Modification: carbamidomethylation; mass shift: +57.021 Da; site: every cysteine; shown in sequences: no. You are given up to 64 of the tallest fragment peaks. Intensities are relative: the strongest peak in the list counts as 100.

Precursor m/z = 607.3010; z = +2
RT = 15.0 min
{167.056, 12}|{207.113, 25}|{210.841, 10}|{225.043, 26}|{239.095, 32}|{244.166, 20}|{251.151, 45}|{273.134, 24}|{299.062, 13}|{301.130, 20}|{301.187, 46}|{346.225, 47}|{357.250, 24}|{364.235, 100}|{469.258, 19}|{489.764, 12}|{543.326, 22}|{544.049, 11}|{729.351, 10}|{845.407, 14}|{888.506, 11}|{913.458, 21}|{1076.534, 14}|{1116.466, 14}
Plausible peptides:
  HYIAQNGEPGK [fairly confident]
Modified residues: none
Formula: C53H80N16O17
Intensity explained: 23%
Cleavages seen: 4 of 10
Organism: Aquifex aeolicus
Precursor neutral mass: 1212.587 Da
Residues the ladder does not order: I3-A4, Q5-E8, P9-K11
Fragment matches:
| m/z | ion |
|---|---|
| 301.187 | y3 |
| 273.134 | a2 |
| 913.458 | y9 |
| 301.130 | b2 |
| 1076.534 | y10 |
| 729.351 | y7 |

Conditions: Organism of origin: Aquifex aeolicus. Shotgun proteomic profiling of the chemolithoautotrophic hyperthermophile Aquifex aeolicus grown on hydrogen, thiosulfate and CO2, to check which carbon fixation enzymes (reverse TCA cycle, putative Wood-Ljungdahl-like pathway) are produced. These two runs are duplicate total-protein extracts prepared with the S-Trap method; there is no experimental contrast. Sample conditions: strain: VF5; material: cells; medium: SME mineral medium with thiosulfate under H2/CO2; time: late exponential phase; extract: total protein extract (5% SDS), S-Trap digestion. Enzyme: trypsin. Precursors were fragmented using HCD; instrument: Q Exactive.